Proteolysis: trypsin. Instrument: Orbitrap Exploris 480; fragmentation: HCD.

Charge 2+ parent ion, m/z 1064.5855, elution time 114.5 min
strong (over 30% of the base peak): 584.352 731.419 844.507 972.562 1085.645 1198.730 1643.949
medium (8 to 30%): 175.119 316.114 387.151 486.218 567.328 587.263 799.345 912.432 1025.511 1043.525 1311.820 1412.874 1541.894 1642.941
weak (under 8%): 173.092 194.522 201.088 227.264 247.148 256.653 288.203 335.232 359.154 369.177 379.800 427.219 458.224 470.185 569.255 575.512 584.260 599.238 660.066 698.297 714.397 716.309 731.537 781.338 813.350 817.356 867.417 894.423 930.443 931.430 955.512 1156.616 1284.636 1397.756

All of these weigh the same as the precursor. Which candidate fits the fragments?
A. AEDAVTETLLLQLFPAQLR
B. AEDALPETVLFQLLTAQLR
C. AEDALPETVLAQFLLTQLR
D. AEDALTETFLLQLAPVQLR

A, sequence AEDAVTETLLLQLFPAQLR. b and y ions matched: 23 for A, 5 for B, 5 for C and 5 for D.

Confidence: 0.99
Fragment matches: 175.119 (y1) | 288.203 (y2) | 584.352 (y5) | 731.419 (y6) | 844.507 (y7) | 972.562 (y8) | 1085.645 (y9) | 1198.730 (y10) | 1311.820 (y11) | 1412.874 (y12) | 1541.894 (y13) | 1642.941 (y14) | 201.088 (b2) | 316.114 (b3) | 387.151 (b4) | 486.218 (b5) | 587.263 (b6) | 716.309 (b7) | 817.356 (b8) | 930.443 (b9) | 1043.525 (b10) | 1156.616 (b11) | 1397.756 (b13) | 567.328 (y5-NH3) | 714.397 (y6-NH3) | 569.255 (b6-H2O) | 698.297 (b7-H2O) | 799.345 (b8-H2O) | 912.432 (b9-H2O) | 1025.511 (b10-H2O) | 173.092 (a2) | 359.154 (a4) | 458.224 (a5) | 1643.949 (y14 M+1)